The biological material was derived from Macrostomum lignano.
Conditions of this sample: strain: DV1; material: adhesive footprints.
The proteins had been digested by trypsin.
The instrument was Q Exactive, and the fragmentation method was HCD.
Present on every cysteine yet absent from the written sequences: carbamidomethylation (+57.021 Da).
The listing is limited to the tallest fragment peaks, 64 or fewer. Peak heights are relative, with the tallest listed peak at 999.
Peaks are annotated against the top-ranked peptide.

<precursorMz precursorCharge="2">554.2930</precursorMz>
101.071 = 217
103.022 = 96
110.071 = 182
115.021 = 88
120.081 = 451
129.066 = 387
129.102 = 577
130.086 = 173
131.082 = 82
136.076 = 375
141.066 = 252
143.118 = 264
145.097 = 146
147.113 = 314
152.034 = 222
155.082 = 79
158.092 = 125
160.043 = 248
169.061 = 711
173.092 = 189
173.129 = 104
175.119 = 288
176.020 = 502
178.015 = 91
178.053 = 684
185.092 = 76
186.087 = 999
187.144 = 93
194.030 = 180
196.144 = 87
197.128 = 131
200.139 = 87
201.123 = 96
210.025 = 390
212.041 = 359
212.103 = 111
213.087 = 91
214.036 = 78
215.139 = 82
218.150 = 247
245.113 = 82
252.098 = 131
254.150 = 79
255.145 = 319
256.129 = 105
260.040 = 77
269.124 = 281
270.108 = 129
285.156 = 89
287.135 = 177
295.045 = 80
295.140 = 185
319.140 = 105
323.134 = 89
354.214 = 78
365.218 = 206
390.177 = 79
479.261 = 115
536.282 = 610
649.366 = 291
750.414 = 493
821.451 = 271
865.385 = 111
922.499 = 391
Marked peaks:
101.071: immonium Q
120.081: immonium F
129.102: y1-H2O
130.086: y1-NH3
145.097: internal TA-CO
147.113: y1
155.082: internal TA-H2O
158.092: a2
169.061: b2-NH3
173.092: internal TA
186.087: b2
187.144: internal TL-CO
197.128: internal TL-H2O
200.139: y2-H2O
201.123: y2-NH3
215.139: internal TL
218.150: y2
269.124: b3-H2O
270.108: b3-NH3
285.156: internal LGN
287.135: b3
319.140: internal GNF
365.218: y3
390.177: internal GNFA
479.261: y4
536.282: y5
649.366: y6
750.414: y7
821.451: y8
922.499: y9
Candidate: GQTATLGNFAK (99%)
PTMs: none
Formula: C48H78N14O16
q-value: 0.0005
Neutral mass: 1106.571 Da
Residues whose order the peaks leave open: G1-Q2